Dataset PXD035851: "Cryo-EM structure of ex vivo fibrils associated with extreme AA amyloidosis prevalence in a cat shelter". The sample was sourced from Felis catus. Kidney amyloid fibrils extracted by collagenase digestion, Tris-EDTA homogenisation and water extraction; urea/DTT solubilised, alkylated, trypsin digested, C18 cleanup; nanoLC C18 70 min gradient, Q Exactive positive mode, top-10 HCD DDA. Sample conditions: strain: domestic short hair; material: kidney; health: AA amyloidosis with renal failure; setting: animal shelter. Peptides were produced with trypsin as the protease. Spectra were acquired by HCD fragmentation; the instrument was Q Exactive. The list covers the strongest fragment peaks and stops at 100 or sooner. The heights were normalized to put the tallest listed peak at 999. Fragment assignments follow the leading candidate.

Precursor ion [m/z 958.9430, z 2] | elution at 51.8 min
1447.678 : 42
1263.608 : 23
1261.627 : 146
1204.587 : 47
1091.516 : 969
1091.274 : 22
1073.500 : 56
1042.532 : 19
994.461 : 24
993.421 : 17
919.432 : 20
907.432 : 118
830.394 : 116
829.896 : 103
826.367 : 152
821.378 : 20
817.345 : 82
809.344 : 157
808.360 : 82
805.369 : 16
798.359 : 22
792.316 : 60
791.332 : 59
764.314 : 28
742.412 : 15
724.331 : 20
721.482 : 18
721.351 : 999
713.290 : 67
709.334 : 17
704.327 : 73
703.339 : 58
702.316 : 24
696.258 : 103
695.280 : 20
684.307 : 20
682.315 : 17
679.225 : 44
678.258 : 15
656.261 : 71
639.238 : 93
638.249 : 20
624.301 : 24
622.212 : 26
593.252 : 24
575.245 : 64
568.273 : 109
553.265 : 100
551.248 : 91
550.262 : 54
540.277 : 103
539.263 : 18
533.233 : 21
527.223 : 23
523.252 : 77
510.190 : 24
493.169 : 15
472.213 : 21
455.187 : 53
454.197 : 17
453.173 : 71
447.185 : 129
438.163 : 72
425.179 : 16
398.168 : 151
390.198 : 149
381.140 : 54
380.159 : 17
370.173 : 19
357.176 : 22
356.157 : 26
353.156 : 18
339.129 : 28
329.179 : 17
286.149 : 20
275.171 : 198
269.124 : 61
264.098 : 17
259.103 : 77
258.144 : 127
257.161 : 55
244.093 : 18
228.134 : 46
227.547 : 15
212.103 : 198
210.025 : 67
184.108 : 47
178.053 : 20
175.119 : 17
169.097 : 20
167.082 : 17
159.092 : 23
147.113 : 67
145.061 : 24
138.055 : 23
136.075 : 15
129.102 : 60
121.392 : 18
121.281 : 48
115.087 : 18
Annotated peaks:
y1-H2O	129.102
imm(Y)	136.075
b2	145.061
y1	147.113
imm(W)	159.092
internal-PA	169.097
internal-NP-CO	184.108
internal-NP	212.103
internal-DQ	244.093
y2-H2O	257.161
y2-NH3	258.144
b3	259.103
internal-GNP	269.124
y2	275.171
b4-NH3	339.129
b4	356.157
internal-GEGL	357.176
y3	390.198
internal-PNGE	398.168
internal-PAYD	447.185
b5-NH3	453.173
internal-PNGEG	455.187
b6-NH3	510.190
b6	527.223
internal-PSWPA	539.263
y4	553.265
internal-PNGEGL	568.273
internal-PAYDQ	575.245
y5	624.301
b7-H2O	638.249
b7-NH3	639.238
b7	656.261
b8-H2O	695.280
b8-NH3	696.258
y6-H2O	703.339
y6-NH3	704.327
b8	713.290
y6	721.351
b9-H2O	808.360
b9-NH3	809.344
y15-NH3²⁺	821.378
b9	826.367
y15²⁺	829.896
y15²⁺ 13C	830.394
y7	907.432
b11-NH3	993.421
y8	994.461
y9-H2O	1073.500
y9	1091.516
y10	1204.587
y11	1261.627
y13	1447.678
Top hit: SGNPNGEGLPSWPAYDQK (very strong)
Modified residues: none
Molecular formula: C84H121N23O29
Theoretical neutral mass: 1915.8701 Da
Precursor error: +0.7 ppm
Bonds covered: 16 of 17